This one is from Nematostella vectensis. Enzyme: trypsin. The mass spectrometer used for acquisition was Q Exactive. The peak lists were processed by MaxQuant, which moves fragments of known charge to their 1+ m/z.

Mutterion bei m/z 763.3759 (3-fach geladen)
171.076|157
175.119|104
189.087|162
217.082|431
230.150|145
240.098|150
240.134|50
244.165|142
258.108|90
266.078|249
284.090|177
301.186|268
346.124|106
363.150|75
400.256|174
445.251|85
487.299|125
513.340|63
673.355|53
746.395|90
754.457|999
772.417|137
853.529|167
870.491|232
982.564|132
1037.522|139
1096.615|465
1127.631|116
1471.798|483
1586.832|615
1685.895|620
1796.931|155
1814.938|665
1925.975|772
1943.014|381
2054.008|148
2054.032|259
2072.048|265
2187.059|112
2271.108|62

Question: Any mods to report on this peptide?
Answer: No reportable modification.

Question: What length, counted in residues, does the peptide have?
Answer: The peptide has 20 residues.

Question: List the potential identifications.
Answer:
1. TDEQEVDSKEEKDELIVGPK 0.99

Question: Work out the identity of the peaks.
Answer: y2 (244.17) | y3 (301.19) | y4 (400.26) | y5 (513.34) | y8 (870.49) | y10 (1127.63) | y13 (1471.80) | y14 (1586.83) | y15 (1685.90) | y16 (1814.94) | y18 (2072.05) | y19 (2187.06) | b2 (217.08) | b3 (346.12) | y16-H2O (1796.93) | y17-NH3 (1925.98) | y18-H2O (2054.03) | a2 (189.09) | int. EQ-H2O (240.10) | int. EQ (258.11)

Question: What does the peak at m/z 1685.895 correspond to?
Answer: m/z 1685.895 is labelled y15, which refers to the last 15 residues (VDSKEEKDELIVGPK), charge 1+.

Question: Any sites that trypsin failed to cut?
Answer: 2 (after K9 and K12).

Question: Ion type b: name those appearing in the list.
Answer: b2 and b3.